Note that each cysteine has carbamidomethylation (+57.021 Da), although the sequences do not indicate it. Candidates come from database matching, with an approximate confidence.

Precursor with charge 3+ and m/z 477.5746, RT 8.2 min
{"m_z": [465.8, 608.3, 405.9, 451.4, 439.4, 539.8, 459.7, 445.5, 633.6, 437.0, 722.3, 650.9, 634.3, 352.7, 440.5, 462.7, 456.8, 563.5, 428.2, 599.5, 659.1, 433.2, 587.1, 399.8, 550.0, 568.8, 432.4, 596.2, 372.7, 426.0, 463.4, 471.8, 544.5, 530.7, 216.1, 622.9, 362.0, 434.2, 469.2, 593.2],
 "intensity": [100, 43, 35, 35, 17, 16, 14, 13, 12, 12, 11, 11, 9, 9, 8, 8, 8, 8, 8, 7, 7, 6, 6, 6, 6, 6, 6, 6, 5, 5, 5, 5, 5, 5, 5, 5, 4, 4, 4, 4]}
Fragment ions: 550.0 [y5] | 650.9 [y6 +T] | 539.8 [y10(2+)] | 608.3 [y11(2+) +H] | 405.9 [y11(3+)] | 439.4 [y12(3+) +T] | 352.7 [b3 +NTH] | 465.8 [b4 +I] | 633.6 [b12-H2O(2+)]
Top candidate: NTHIDKATGNTMK (0.99)
Explained intensity: 51%
Source protein: Flotillin (C8U37_10422, A0A2T5INH4)
Position in protein: 49-61

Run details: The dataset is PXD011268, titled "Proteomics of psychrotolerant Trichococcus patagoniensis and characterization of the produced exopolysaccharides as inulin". Origin (species): Trichococcus patagoniensis. Digestion: trypsin. MS instrument: LTQ Orbitrap | fragmentation: CID. Fragments were measured at unit resolution, so match them within 0.5 m/z.